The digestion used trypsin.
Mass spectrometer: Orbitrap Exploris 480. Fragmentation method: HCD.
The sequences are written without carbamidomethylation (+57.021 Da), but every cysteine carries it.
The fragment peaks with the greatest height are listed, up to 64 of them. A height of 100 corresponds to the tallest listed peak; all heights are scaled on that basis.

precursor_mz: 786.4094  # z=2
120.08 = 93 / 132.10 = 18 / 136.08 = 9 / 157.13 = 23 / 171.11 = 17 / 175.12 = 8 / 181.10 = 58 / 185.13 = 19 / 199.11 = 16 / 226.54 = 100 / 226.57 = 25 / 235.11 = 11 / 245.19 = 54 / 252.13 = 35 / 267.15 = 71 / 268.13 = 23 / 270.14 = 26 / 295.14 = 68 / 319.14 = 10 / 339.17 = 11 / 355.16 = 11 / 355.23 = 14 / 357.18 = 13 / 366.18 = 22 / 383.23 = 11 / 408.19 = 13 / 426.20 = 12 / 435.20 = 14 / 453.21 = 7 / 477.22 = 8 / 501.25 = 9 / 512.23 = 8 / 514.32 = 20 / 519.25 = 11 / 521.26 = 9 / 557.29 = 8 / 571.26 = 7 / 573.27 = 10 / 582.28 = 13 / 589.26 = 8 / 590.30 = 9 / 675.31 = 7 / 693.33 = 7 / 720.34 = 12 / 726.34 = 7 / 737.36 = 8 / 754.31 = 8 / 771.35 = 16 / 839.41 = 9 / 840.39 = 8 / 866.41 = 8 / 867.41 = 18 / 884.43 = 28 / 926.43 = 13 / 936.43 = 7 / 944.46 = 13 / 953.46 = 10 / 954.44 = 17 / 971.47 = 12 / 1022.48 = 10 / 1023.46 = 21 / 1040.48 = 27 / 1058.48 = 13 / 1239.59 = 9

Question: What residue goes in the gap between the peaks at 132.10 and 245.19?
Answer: The gap equals 113.09 and corresponds to leucine or isoleucine (L/I), which has a residue mass of 113.08.

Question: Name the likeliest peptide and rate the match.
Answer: {"FFASFGNLSSPTAIL": "near certain"}

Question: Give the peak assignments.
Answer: 120.08: imm. F | 132.10: y1 | 157.13: int(AI-CO) | 171.11: int(PT-CO) | 181.10: int(PT-H2O) | 185.13: int(AI) | 199.11: int(PT) | 235.11: int(SF) | 245.19: y2 | 252.13: int(PTA-H2O) | 267.15: a2 | 270.14: int(PTA) | 295.14: b2 | 319.14: int(FGN) | 357.18: int(SPTA) | 366.18: b3 | 435.20: b4-H2O | 453.21: b4 | 514.32: y5 | 754.31: b7-NH3 | 771.35: b7 | 866.41: b8-H2O | 884.43: b8 | 953.46: b9-H2O | 954.44: b9-NH3 | 971.47: b9 | 1040.48: b10-H2O | 1058.48: b10